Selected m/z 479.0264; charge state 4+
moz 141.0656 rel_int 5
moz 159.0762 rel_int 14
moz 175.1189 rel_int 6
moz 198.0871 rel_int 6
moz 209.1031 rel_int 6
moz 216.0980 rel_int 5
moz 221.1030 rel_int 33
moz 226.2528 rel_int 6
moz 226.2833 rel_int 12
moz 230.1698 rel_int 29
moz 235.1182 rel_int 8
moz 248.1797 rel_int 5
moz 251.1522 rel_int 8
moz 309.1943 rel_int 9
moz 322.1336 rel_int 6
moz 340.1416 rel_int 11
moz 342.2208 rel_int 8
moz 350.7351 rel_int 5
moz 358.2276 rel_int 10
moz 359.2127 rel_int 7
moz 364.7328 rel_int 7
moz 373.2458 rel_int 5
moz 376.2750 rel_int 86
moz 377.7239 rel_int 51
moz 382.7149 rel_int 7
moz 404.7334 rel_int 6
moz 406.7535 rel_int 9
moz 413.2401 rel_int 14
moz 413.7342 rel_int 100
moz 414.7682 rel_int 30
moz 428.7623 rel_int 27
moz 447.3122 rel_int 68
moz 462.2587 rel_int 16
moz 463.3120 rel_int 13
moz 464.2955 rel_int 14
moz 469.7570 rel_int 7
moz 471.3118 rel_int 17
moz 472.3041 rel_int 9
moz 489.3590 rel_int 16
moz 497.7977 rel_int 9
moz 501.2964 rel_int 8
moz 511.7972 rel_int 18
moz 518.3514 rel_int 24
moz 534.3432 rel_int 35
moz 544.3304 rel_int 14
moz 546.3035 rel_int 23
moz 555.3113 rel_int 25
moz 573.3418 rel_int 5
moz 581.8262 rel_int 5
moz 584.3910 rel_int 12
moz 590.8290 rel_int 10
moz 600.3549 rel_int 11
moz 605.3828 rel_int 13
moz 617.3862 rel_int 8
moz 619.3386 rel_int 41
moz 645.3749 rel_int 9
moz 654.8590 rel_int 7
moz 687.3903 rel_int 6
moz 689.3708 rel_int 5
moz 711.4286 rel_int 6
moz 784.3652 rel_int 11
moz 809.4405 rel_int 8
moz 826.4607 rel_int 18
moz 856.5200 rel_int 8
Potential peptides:
1) (+229.16)-RDPIDPVSAGASAAK(+229.16) - 99%
Modifications: a TMT 6/10/11-plex tag on the N-terminus and a TMT 6/10/11-plex tag on K15; Molecular formula: C77[13C]8H143N21[15N]2O26; Cleavages seen: 12 of 14; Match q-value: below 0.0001; Source protein: Synaptojanin-2 (SYNJ2, O15056); Taxon: Homo sapiens; Measured neutral mass: 1912.076 Da; Order taken from the database: R1-D2, P3-I4
Fragment matches:
moz 141.0656 rel_int 5 ion internal SA-H2O
moz 159.0762 rel_int 14 ion internal SA
moz 175.1189 rel_int 6 ion unassigned
moz 198.0871 rel_int 6 ion internal SAG-H2O
moz 209.1031 rel_int 6 ion unassigned
moz 216.0980 rel_int 5 ion internal SAG
moz 221.1030 rel_int 33 ion unassigned
moz 226.2528 rel_int 6 ion unassigned
moz 226.2833 rel_int 12 ion unassigned
moz 230.1698 rel_int 29 ion intact tag
moz 235.1182 rel_int 8 ion unassigned
moz 248.1797 rel_int 5 ion unassigned
moz 251.1522 rel_int 8 ion b2++
moz 309.1943 rel_int 9 ion unassigned
moz 322.1336 rel_int 6 ion unassigned
moz 340.1416 rel_int 11 ion unassigned
moz 342.2208 rel_int 8 ion unassigned
moz 350.7351 rel_int 5 ion unassigned
moz 358.2276 rel_int 10 ion unassigned
moz 359.2127 rel_int 7 ion unassigned
moz 364.7328 rel_int 7 ion unassigned
moz 373.2458 rel_int 5 ion unassigned
moz 376.2750 rel_int 86 ion y1+
moz 377.7239 rel_int 51 ion unassigned
moz 382.7149 rel_int 7 ion unassigned
moz 404.7334 rel_int 6 ion b5-H2O++
moz 406.7535 rel_int 9 ion unassigned
moz 413.2401 rel_int 14 ion unassigned
moz 413.7342 rel_int 100 ion b5++
moz 414.7682 rel_int 30 ion unassigned
moz 428.7623 rel_int 27 ion unassigned
moz 447.3122 rel_int 68 ion y2+
moz 462.2587 rel_int 16 ion b6++
moz 463.3120 rel_int 13 ion unassigned
moz 464.2955 rel_int 14 ion unassigned
moz 469.7570 rel_int 7 ion unassigned
moz 471.3118 rel_int 17 ion unassigned
moz 472.3041 rel_int 9 ion unassigned
moz 489.3590 rel_int 16 ion unassigned
moz 497.7977 rel_int 9 ion unassigned
moz 501.2964 rel_int 8 ion b2+
moz 511.7972 rel_int 18 ion b7++
moz 518.3514 rel_int 24 ion y3+
moz 534.3432 rel_int 35 ion unassigned
moz 544.3304 rel_int 14 ion unassigned
moz 546.3035 rel_int 23 ion b8-H2O++
moz 555.3113 rel_int 25 ion b8++
moz 573.3418 rel_int 5 ion unassigned
moz 581.8262 rel_int 5 ion b9-H2O++
moz 584.3910 rel_int 12 ion unassigned
moz 590.8290 rel_int 10 ion b9++
moz 600.3549 rel_int 11 ion unassigned
moz 605.3828 rel_int 13 ion y4+
moz 617.3862 rel_int 8 ion unassigned
moz 619.3386 rel_int 41 ion b10++
moz 645.3749 rel_int 9 ion unassigned
moz 654.8590 rel_int 7 ion b11++
moz 687.3903 rel_int 6 ion unassigned
moz 689.3708 rel_int 5 ion b12-H2O++
moz 711.4286 rel_int 6 ion b4+
moz 784.3652 rel_int 11 ion unassigned
moz 809.4405 rel_int 8 ion b5-NH3+
moz 826.4607 rel_int 18 ion b5+
moz 856.5200 rel_int 8 ion unassigned

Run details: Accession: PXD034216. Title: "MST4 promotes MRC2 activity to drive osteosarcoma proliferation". The sample under study is from Homo sapiens. Recorded for this sample: strain: SaOS-2; material: osteosarcoma cells; tmt mix: MST4 overexpression and empty vector control, three replicates each. Proteins were cut into peptides with trypsin. Instrument and fragmentation method: Orbitrap Fusion, HCD.